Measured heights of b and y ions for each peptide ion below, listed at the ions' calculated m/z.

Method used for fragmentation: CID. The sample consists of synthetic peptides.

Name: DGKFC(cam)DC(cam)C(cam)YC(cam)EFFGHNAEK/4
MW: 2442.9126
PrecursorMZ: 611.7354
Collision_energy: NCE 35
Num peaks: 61
173.056 1 b2
200.103 1 y5+++
219.110 1 y6+++
231.121 1 y4++
268.133 1 y7+++
276.155 2 y2
299.651 1 y5++
301.151 4 b3
304.628 2 b5++
317.156 1 y8+++
328.162 2 y6++
347.193 1 y3
360.170 1 y9+++
362.142 7 b6++
401.696 3 y7++
413.513 7 y10+++
442.157 11 b7++
448.219 4 b4
461.235 18 y4
467.868 15 y11+++
475.230 4 y8++
521.211 11 y12+++
522.173 12 b8++
539.751 14 y9++
574.555 33 y13+++
598.294 4 y5
603.704 25 b9++
612.897 1 y14+++
619.767 24 y10++
655.316 6 y6
661.902 2 b15+++
666.241 10 y15+++
683.720 1 b10++
701.298 100 y11++
715.264 25 y16+++
723.277 12 b6
723.595 12 b17+++
748.241 3 b11++
757.962 16 y17+++
766.610 3 b18+++
781.314 73 y12++
802.384 8 y7
821.775 3 b12++
861.329 13 y13++
883.307 4 b7
895.309 1 b13++
918.842 6 y14++
923.820 1 b14++
949.453 4 y8
992.349 1 b15++
998.858 1 y15++
1043.338 3 b8
1049.371 1 b16++
1072.392 1 y16++
1078.495 1 y9
1084.890 1 b17++
1136.439 1 y17++
1149.411 1 b18++
1206.401 1 b9
1238.526 1 y10
1401.589 1 y11

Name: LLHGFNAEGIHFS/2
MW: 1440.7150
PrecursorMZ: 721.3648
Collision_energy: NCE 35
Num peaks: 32
227.175 1 b2
253.118 1 y2
345.166 1 y6++
364.234 10 b3
377.206 1 b7++
390.177 9 y3
421.256 2 b4
437.706 1 y8++
441.727 1 b8++
470.238 1 b9++
503.261 1 y4
511.241 1 y9++
526.780 1 b10++
539.751 1 y10++
560.283 8 y5
568.324 4 b5
595.309 37 b11++
608.281 100 y11++
664.823 6 y12++
668.844 41 b12++
682.367 3 b6
689.325 4 y6
753.404 3 b7
760.362 3 y7
874.405 6 y8
882.447 9 b8
939.468 3 b9
1021.474 7 y9
1052.552 22 b10
1078.495 26 y10
1189.611 3 b11
1215.554 3 y11

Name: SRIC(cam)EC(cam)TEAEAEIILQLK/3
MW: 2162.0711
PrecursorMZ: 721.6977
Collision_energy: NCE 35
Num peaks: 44
244.140 7 b2
251.173 1 y4++
259.131 2 b4++
260.197 14 y2
357.224 4 b3
364.257 2 y6++
388.255 49 y3
403.668 5 b6++
454.192 4 b7++
464.297 6 y8++
501.340 79 y4
517.255 10 b4
518.713 16 b8++
528.819 6 y9++
554.232 20 b9++
564.337 11 y10++
614.424 52 y5
618.753 44 b10++
646.298 38 b5
654.271 50 b11++
679.382 16 y12++
727.508 19 y6
759.398 6 y13++
775.335 100 b13++
806.328 6 b6
823.919 10 y14++
831.877 97 b14++
856.550 37 y7
888.419 91 b15++
903.934 22 y15++
927.587 27 y8
952.448 70 b16++
960.476 11 y16++
1036.419 14 b8
1038.527 13 y17++
1056.630 16 y9
1107.456 3 b9
1127.667 7 y10
1236.498 7 b10
1256.710 1 y11
1307.536 2 b11
1357.757 1 y12
1436.578 2 b12
1549.662 1 b13

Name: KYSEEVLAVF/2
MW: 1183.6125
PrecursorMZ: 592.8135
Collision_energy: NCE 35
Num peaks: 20
166.086 1 y1
265.155 10 y2
292.166 1 b2
336.192 3 y3
379.198 1 b3
425.221 2 b7++
449.276 5 y4
460.740 35 b8++
508.240 2 b4
510.274 100 b9++
548.344 1 y5
637.283 2 b5
677.387 1 y6
736.351 8 b6
806.429 1 y7
849.435 11 b7
893.461 1 y8
920.472 50 b8
1019.541 42 b9
1056.525 1 y9

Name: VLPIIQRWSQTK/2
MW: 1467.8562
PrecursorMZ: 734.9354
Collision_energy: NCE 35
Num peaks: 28
213.160 1 b2
248.160 1 y2
310.213 1 b3
376.219 1 y3
403.219 1 y6++
423.297 1 b4
463.251 2 y4
467.249 1 y7++
523.791 3 y8++
536.381 2 b5
547.329 2 b9++
580.333 1 y9++
611.359 2 b10++
628.859 100 y10++
649.330 2 y5
661.883 3 b11++
664.439 1 b6
685.401 7 y11++
805.432 4 y6
820.540 3 b7
933.490 5 y7
1006.620 3 b8
1046.574 4 y8
1093.652 2 b9
1159.658 1 y9
1221.710 5 b10
1256.711 7 y10
1322.758 3 b11

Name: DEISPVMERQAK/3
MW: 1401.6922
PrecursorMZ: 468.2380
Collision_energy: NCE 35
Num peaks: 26
147.113 1 y1
218.150 1 y2
245.077 28 b2
251.658 1 y4++
316.180 1 y5++
346.208 1 y3
358.161 6 b3
381.700 1 y6++
431.234 1 y7++
445.193 2 b4
479.761 12 y8++
502.310 1 y4
529.253 1 b9++
542.246 1 b5
579.819 100 y10++
593.282 1 b10++
628.801 1 b11++
631.352 1 y5
641.314 1 b6
644.340 1 y11++
762.393 1 y6
772.355 1 b7
861.461 1 y7
901.397 1 b8
958.514 1 y8
1045.546 1 y9

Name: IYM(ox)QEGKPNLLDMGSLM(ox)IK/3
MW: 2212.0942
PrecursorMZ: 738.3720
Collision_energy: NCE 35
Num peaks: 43
260.197 6 y2
277.155 6 b2
304.178 2 y5++
398.209 4 y7++
407.232 9 y3
424.190 11 b3
512.264 8 y9++
520.316 9 y4
539.255 4 b9++
552.249 10 b4
595.797 22 b10++
607.348 32 y5
652.339 33 b11++
664.370 92 y6
674.354 46 y12++
681.291 44 b5
709.853 87 b12++
738.313 1 b6
738.402 1 y13++
766.912 83 y14++
775.373 19 b13++
795.410 47 y7
803.884 10 b14++
831.434 32 y15++
866.408 23 b7
895.463 56 y16++
903.942 4 b16++
910.437 100 y8
963.460 3 b8
968.981 100 y17++
977.460 9 b17++
1023.521 29 y9
1034.002 13 b18++
1050.512 13 y18++
1077.503 4 b9
1136.605 3 y10
1190.587 7 b10
1250.648 1 y11
1303.672 5 b11
1347.701 4 y12
1418.698 2 b12
1475.796 1 y13
1549.739 1 b13

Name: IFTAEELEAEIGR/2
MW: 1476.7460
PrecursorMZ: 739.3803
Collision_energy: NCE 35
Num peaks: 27
232.140 19 y2
261.160 11 b2
345.224 42 y3
362.207 12 b3
394.219 1 y7++
433.245 4 b4
474.267 67 y4
523.262 2 y9++
545.304 89 y5
558.780 1 y10++
562.287 17 b5
609.304 24 y11++
674.347 100 y6
682.838 9 y12++
691.330 32 b6
787.431 69 y7
804.414 44 b7
916.473 67 y8
933.456 46 b8
1004.494 44 b9
1045.516 53 y9
1116.553 36 y10
1133.536 54 b10
1217.601 84 y11
1246.620 52 b11
1303.642 11 b12
1364.669 2 y12

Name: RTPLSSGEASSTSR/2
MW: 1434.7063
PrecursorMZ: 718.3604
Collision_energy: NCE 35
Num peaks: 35
258.156 12 b2
262.151 20 y2
350.193 1 b7++
355.209 4 b3
363.199 6 y3
369.175 8 y7++
414.714 6 b8++
441.202 8 y9++
450.231 41 y4
450.233 41 b9++
468.293 90 b4
537.263 13 y5
537.265 13 b11++
541.260 3 y11++
555.325 15 b5
587.789 14 b12++
589.786 26 y12++
608.300 100 y6
631.305 11 b13++
640.310 16 y13++
642.357 19 b6
699.378 43 b7
737.342 6 y7
794.364 22 y8
828.421 100 b8
881.396 25 y9
899.458 31 b9
968.428 46 y10
986.490 29 b10
1073.522 16 b11
1081.512 7 y11
1174.570 15 b12
1178.565 90 y12
1261.602 34 b13
1279.612 65 y13